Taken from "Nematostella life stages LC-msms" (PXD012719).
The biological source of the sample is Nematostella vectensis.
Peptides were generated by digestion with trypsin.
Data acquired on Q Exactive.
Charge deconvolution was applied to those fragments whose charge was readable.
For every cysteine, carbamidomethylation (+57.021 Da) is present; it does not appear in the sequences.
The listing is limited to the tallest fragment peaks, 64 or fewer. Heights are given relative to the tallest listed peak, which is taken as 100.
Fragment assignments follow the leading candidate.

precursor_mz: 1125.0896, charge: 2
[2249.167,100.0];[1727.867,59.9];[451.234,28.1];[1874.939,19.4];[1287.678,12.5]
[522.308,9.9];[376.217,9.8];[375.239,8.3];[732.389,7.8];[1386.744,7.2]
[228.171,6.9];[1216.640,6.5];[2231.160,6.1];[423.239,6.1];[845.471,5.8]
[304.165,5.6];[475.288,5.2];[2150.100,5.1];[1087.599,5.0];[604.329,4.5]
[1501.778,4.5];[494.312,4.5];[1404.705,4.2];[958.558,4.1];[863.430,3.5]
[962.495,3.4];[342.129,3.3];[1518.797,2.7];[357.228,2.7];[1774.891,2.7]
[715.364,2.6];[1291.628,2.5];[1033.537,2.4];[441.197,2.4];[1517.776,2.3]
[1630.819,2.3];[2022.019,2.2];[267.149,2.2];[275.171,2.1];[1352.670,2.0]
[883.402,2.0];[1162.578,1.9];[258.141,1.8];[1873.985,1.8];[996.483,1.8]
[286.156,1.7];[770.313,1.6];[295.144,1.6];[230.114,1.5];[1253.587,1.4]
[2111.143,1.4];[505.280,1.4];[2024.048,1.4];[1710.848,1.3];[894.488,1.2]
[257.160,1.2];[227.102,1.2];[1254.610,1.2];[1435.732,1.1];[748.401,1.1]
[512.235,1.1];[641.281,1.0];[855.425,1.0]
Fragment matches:
227.102,int PE
228.171,b2
230.114,int TQ
257.160,y2-H2O
267.149,int FF-CO
275.171,y2
295.144,int FF
342.129,int PED
357.228,b3-H2O
375.239,b3
376.217,y3
423.239,int KFF
441.197,int PEDV
475.288,y4
494.312,a4
505.280,b4-NH3
512.235,int PEDVA
522.308,b4
604.329,y5
641.281,int PEDVAE
715.364,y6-NH3
732.389,y6
748.401,b6
845.471,y7
855.425,y15-H2O²⁺
863.430,b7
958.558,y8
962.495,b8
1033.537,b9
1087.599,y9
1162.578,b10
1216.640,y10
1287.678,y11
1291.628,b11
1386.744,y12
1404.705,b12
1501.778,y13
1517.776,b13
1630.819,y14
1710.848,y15-NH3
1727.867,y15
1774.891,b15
1874.939,y16
2022.019,y17
2150.100,y18
2249.167,prec
Leading candidate: VKFFPEDVAEELIQEVTQK
Estimated confidence: confident
Mods: none
Elemental formula: C103H161N23O33
Calculated mass: 2248.1627 Da
Precursor mass error: +0.9 ppm
Matched intensity: 85%
Protein: FERM domain-containing protein (NEMVEDRAFT_v1g247943, A7SXF9)
Species: Nematostella vectensis
Residues the ladder does not order: Q18-K19